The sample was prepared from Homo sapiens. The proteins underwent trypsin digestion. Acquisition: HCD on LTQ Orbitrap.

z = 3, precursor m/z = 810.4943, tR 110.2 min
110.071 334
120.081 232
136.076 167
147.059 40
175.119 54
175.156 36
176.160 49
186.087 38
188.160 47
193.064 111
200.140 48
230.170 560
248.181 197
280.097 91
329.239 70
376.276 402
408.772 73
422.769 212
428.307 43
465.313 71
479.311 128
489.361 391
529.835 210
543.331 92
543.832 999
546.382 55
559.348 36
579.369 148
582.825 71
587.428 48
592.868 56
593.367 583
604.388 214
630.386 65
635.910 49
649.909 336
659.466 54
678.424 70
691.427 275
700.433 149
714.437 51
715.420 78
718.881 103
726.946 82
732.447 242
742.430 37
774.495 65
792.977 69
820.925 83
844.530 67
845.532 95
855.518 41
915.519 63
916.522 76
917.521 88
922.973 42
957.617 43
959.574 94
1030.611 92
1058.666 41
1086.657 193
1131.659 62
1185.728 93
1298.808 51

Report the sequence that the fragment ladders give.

Precursor m/z = 810.4943, charge = 3+, neutral mass = 2428.461 Da.

y series, C-terminal residue first, counted from water plus a proton (19.018):
y1 376.276: +357.258 = K(+229.16)
y2 489.361: +113.085 = L/I
y3 604.388: +115.027 = D
y4 732.447: +128.059 = Q
y5 845.532: +113.085 = L/I
y6 959.574: +114.042 = N
y7 1030.611: +71.037 = A
y8 1131.659: +101.048 = T
Taking the last y ion from MH+ leaves 1297.81 = a stretch that the mass alone does not identify

The b-ion series, read from the N-terminus, with a start of 1.007 (one proton):
b1 587.428: +586.421 = K(+229.16) with the terminal +229.16
b3 844.530: +257.102 = tentatively A + W, or E + Q, order unknown
b4 957.617: +113.087 = L/I
b5 1086.657: +129.040 = E
b6 1185.728: +99.071 = V
b7 1298.808: +113.080 = L/I

Together the steps give [TMT6plex]-K[TMT6plex](257.102 Da)LEVLTANLQDLK[TMT6plex], with each open stretch written as its mass. Mass does not tell L from I, so L stands for either.

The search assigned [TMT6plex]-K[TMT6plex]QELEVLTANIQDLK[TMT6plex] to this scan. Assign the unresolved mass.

257.102 Da is QE, whose residues add up to 257.101.
The whole peptide comes to 2428.451 Da, against 2428.461 measured.

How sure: firm
Peak annotations: 186.087 int. AN | 230.170 tag ion | 376.276 y1 | 422.769 b3^2+ | 479.311 b4^2+ | 489.361 y2 | 543.832 b5^2+ | 587.428 b1 | 593.367 b6^2+ | 604.388 y3 | 649.909 b7^2+ | 691.427 b8-H2O^2+ | 700.433 b8^2+ | 714.437 y4-H2O | 715.420 y4-NH3 | 726.946 b9-H2O^2+ | 732.447 y4 | 792.977 b10^2+ | 844.530 b3 | 845.532 y5 | 957.617 b4 | 959.574 y6 | 1030.611 y7 | 1058.666 a5 | 1086.657 b5 | 1131.659 y8 | 1185.728 b6 | 1298.808 b7